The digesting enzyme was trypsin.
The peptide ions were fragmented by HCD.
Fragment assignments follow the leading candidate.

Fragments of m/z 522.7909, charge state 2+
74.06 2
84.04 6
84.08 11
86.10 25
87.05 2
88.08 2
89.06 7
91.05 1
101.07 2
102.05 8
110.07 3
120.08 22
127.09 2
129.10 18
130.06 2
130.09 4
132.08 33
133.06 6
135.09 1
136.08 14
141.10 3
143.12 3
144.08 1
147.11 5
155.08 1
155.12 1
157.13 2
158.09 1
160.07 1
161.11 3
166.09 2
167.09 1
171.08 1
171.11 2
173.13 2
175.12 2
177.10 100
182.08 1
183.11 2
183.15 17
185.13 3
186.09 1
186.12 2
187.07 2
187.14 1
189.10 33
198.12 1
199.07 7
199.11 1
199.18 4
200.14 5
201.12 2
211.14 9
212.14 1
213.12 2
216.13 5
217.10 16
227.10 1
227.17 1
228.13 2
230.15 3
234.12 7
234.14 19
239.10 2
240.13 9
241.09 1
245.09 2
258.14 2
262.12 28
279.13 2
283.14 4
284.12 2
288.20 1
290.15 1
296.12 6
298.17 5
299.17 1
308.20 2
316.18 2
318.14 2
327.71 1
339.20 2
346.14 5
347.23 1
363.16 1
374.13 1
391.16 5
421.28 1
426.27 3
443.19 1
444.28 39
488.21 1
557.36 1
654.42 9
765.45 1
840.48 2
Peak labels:
- imm. E-H2O, 84.04
- imm. K-NH3, 84.08
- imm. L/I, 86.10
- imm. E, 102.05
- imm. F, 120.08
- y1-H2O, 129.10
- y1-NH3, 130.09
- y1, 147.11
- int(IS-CO), 173.13
- a1, 177.10
- int(IS-H2O), 183.11
- int(PI-CO), 183.15
- int(GE), 187.07
- int(EP-CO), 199.11
- int(IS), 201.12
- int(PI), 211.14
- y2-H2O, 216.13
- int(EP), 227.10
- a2, 234.12
- y2, 234.14
- b2, 262.12
- int(GEP), 284.12
- int(PIS), 298.17
- int(PIP), 308.20
- y6++, 327.71
- y3, 347.23
- a3, 363.16
- b3, 391.16
- int(PIPI), 421.28
- y4-H2O, 426.27
- y4, 444.28
- b4, 488.21
- y5, 557.36
- y6, 654.42
- y7-H2O, 765.45
- y8, 840.48
Putative IDs:
  (cam)-FGEPIPISK 0.85
  something else 0.15
Mods: carbamidomethylation on the N-terminus | Chemical formula: C49H77N11O14 | Theoretical neutral mass: 1043.5651 Da | Precursor mass error: +2.0 ppm